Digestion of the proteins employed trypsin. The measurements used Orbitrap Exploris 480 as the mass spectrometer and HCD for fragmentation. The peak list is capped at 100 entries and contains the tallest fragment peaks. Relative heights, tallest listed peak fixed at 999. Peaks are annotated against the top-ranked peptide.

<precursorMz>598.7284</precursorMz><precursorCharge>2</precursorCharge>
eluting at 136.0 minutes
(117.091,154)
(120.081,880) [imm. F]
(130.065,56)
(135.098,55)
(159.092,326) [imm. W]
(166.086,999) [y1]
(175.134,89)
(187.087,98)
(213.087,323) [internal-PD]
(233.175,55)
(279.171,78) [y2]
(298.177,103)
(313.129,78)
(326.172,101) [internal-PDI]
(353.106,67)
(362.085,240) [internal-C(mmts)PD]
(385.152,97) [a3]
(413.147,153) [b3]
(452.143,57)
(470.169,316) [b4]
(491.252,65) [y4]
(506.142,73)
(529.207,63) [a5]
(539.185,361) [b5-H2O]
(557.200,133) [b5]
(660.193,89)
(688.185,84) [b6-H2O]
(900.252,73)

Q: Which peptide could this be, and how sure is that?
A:
1. (pyro)-QDWGSC(mmts)PDIF, high, 99%